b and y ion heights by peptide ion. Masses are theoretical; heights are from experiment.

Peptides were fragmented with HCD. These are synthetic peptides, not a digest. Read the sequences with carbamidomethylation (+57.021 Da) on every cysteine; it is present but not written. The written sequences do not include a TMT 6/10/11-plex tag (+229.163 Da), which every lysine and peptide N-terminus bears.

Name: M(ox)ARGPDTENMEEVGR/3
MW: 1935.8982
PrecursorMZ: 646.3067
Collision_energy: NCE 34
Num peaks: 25
175.119 24 y1
232.140 9 y2
302.676 9 b3++
331.209 39 y3
377.206 2 b1
437.226 100 b6++
448.243 2 b2
460.251 24 y4
487.750 2 b7++
552.271 9 b8++
589.294 23 y5
609.293 14 b9++
667.288 3 y12++
674.813 8 b10++
720.334 11 y6
739.334 18 b11++
745.339 5 y13++
780.857 33 y14++
803.856 25 b12++
834.377 23 y7
853.390 5 b13++
881.901 8 b14++
963.420 8 y8
1064.468 64 y9
1333.569 4 y12

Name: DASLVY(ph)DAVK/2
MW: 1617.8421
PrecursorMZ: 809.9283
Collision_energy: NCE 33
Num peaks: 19
345.197 58 b1
376.276 100 y1
416.234 38 b2
475.344 20 y2
502.257 2 y6++
503.266 40 b3
546.381 99 y3
616.350 41 b4
661.408 14 y4
715.419 36 b5
904.438 21 y5
958.448 9 b6
1003.506 17 y6
1073.475 45 b7
1116.590 15 y7
1144.512 15 b8
1203.622 15 y8
1243.581 22 b9
1274.660 17 y9

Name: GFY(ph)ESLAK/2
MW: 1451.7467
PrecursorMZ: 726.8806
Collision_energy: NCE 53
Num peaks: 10
287.192 100 b1
376.276 42 y1
434.260 58 b2
447.313 24 y2
560.397 5 y3
647.429 5 y4
677.290 15 b3
776.472 3 y5
806.332 11 b4
893.364 3 b5

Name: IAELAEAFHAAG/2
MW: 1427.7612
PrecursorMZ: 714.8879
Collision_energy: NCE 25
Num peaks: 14
343.254 4 b1
355.172 23 y4
414.291 2 b2
502.241 3 y5
543.334 3 b3
573.278 4 y6
606.335 85 b9++
641.853 100 b10++
656.418 2 b4
677.372 63 b11++
727.455 3 b5
856.498 4 b6
927.535 9 b7
1074.603 13 b8

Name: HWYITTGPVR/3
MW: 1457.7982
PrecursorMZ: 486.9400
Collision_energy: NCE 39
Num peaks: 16
175.119 16 y1
184.118 2 b1++
186.124 2 y3++
274.187 2 y2
277.158 23 b2++
358.690 7 b3++
367.229 100 b1
371.240 7 y3
428.262 24 y4
529.309 28 y5
553.308 53 b2
630.357 49 y6
716.372 24 b3
743.441 19 y7
829.456 2 b4
906.504 4 y8

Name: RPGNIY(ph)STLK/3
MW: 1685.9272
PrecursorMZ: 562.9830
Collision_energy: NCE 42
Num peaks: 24
193.639 10 b1++
245.184 1 y2++
270.676 11 b3++
327.698 59 b4++
376.276 100 y1
384.240 26 b5++
386.271 30 b1
489.360 54 y2
505.755 19 b6++
540.346 5 b3
549.271 8 b7++
590.407 25 y3
599.795 5 b8++
651.339 2 y9++
654.388 10 b4
656.337 2 b9++
677.440 43 y4
767.473 4 b5
920.469 10 y5
1010.502 1 b6
1033.553 2 y6
1097.534 1 b7
1198.582 1 b8
1311.666 1 b9

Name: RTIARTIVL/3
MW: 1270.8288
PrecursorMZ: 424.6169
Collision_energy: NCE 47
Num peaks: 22
132.102 55 y1
193.639 51 b1++
231.170 19 y2
244.163 32 b2++
300.705 26 b3++
301.205 100 y5++
336.224 45 b4++
336.724 11 y6++
344.254 51 y3
386.271 13 b1
393.266 66 y7++
414.274 66 b5++
443.790 8 y8++
445.302 6 y4
464.798 23 b6++
487.319 11 b2
600.403 9 b3
601.403 6 y5
671.440 25 b4
672.440 19 y6
785.524 6 y7
886.572 4 y8

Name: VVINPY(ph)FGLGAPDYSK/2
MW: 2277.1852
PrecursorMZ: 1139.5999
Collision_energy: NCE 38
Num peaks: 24
329.239 80 b1
376.276 20 y1
428.307 100 b2
463.308 18 y2
541.391 64 b3
626.371 46 y3
655.434 78 b4
741.398 3 y4
752.487 3 b5
812.387 2 y12++
838.451 65 y5
909.488 12 y6
966.509 23 y7
995.516 3 b6
1079.593 7 y8
1136.615 14 y9
1142.585 2 b7
1199.606 2 b8
1283.683 9 y10
1312.690 2 b9
1369.712 2 b10
1440.749 3 b11
1623.766 8 y12
1737.809 2 y13